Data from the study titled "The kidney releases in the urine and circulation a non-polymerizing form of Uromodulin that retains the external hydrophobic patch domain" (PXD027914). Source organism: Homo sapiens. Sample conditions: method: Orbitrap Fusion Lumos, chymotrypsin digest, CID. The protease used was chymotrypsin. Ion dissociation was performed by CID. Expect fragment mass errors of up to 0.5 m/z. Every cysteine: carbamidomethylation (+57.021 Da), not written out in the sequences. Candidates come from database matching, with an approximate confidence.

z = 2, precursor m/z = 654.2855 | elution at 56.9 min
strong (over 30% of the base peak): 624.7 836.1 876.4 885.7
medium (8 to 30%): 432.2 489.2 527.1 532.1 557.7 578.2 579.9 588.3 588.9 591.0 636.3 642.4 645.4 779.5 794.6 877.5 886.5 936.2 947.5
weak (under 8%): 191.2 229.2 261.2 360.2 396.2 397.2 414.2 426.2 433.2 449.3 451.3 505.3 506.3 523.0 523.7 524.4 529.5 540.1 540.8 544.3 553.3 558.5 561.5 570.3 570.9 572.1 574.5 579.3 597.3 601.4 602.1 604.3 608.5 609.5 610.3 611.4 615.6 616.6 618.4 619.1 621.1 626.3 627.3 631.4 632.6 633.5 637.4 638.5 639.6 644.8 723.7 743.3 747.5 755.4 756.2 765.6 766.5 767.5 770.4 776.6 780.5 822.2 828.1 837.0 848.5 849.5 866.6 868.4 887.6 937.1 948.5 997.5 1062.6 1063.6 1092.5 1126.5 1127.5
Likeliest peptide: GESSAPPEIEEY [90%]
Formula: C56H82N12O24
Calculated mass: 1306.5565 Da
Explained intensity: 21%
Organism: Homo sapiens
Neutral mass: 1306.556 Da
Order taken from the database: G1-S4
Interpreted peaks: 876.4 -> y7+; 432.2 -> b5+; 877.5 -> y7+ isotope; 779.5 -> y6+; 645.4 -> prec-H2O++; 947.5 -> y8+; 414.2 -> b5-H2O+; 553.3 -> y4+; 755.4 -> b8+; 1126.5 -> b11+; 948.5 -> y8+ isotope; 780.5 -> y6+ isotope; 868.4 -> b9+; 626.3 -> b7+; 997.5 -> b10+; 1127.5 -> b11+ isotope; 433.2 -> b5+ isotope; 756.2 -> b8+ isotope